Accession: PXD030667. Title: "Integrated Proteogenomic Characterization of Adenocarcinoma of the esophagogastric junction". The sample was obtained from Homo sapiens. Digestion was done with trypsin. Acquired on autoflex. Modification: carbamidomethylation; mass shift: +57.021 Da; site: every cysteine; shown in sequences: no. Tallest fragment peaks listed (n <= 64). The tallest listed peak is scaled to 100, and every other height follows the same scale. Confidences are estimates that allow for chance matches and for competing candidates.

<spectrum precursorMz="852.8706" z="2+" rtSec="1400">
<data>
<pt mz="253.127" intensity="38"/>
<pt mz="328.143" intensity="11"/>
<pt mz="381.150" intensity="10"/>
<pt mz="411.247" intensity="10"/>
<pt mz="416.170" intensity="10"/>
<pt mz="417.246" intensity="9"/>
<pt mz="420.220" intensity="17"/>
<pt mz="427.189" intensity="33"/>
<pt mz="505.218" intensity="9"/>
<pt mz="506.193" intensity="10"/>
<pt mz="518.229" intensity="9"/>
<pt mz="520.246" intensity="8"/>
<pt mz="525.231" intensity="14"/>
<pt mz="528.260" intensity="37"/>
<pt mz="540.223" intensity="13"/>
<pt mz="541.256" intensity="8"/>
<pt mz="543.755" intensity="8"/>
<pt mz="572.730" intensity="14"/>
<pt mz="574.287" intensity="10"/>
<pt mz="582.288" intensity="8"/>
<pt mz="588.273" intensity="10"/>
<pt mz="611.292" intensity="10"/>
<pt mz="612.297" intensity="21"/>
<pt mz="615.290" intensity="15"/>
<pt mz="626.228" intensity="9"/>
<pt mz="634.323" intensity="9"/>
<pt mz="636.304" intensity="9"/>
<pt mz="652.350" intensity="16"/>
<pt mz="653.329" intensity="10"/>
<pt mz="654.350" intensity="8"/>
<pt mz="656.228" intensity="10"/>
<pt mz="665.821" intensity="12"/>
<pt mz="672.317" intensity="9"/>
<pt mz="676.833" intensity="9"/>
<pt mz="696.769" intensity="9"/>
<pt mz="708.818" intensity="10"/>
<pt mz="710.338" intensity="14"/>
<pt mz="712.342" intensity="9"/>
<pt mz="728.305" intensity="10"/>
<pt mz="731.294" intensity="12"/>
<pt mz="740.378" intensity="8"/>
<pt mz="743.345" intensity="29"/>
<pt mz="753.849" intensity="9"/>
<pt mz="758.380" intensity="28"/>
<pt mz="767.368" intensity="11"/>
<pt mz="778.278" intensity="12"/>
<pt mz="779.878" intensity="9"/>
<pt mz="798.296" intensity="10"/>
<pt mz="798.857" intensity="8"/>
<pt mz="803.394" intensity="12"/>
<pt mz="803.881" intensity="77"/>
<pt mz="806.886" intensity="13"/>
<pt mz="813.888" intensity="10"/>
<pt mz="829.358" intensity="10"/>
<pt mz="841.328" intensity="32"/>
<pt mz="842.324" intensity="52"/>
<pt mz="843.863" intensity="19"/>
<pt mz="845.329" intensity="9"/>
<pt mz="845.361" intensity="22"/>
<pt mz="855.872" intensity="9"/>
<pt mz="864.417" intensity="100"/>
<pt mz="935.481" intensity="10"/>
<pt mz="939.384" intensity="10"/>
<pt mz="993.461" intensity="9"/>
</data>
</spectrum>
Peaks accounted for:
y9: 864.417
precursor-H3PO4(2+): 803.881
y2: 253.127
b5-H3PO4: 528.260
y4: 427.189
b7: 841.328
b7-H3PO4: 743.345
precursor-H2O(2+): 843.863
b6-H3PO4: 615.290
y7: 710.338
b3-H2O: 328.143
y8: 767.368
y12-NH3(2+): 588.273
b5: 626.228
b11-H3PO4(2+): 541.256
Best candidate: GKCS(ph)LSQPGPSVSSPH
Reliability: toss-up
Could also be: GKCSLS(ph)QPGPSVSSPH (toss-up)
Source protein: Nesprin-1 (SYNE1, Q8NF91) | Protein positions: 8701-8716 | Taxon: Homo sapiens | Neutral mass: 1703.727 Da